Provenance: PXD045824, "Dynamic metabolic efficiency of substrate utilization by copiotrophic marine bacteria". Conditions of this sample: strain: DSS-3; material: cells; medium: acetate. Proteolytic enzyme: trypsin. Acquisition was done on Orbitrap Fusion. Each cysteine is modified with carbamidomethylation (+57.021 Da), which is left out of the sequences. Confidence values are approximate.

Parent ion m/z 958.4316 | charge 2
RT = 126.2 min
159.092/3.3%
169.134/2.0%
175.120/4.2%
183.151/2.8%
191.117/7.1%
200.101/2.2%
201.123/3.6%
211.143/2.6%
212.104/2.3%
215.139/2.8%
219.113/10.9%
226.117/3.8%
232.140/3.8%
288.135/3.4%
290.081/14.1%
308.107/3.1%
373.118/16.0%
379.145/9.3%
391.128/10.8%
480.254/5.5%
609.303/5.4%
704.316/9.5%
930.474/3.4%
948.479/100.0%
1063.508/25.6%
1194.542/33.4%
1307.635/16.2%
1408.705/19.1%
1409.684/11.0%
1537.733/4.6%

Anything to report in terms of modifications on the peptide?
No modification to report.

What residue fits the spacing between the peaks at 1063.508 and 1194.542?
The match is methionine (M): gap 131.034, residue mass 131.040.

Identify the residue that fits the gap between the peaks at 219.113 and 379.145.
It works out to 160.032, which fits cysteine (C) with carbamidomethylation (residue mass 160.031).

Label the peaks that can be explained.
y1 at 175.12; y2 at 232.14; y4 at 480.25; y5 at 609.30; y8 at 948.48; y9 at 1063.51; y10 at 1194.54; y11 at 1307.64; y12 at 1408.71; y13 at 1537.73; b2 at 219.11; b3 at 379.15; y8-18 at 930.47; b6-18 at 704.32; a2 at 191.12; internal-PL-28 at 183.15; internal-PL at 211.14; internal-TL at 215.14; internal-CE at 290.08; internal-FC at 308.11; internal-CET-18 at 373.12; internal-CET at 391.13

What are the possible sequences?
#1 AFCETLMDPLEETFGR, 99%

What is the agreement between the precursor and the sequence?
Compared with the calculated m/z (958.4319), the error amounts to -0.3 ppm.

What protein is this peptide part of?
Peptidase M15A C-terminal domain-containing protein (SPO1288, Q5LTX2, Ruegeria pomeroyi), residues 54 to 69.

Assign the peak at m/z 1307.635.
m/z: 1307.635 | Ion: y11 | Description: the last 11 residues (LMDPLEETFGR), charge 1+

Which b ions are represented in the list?
b2 and b3.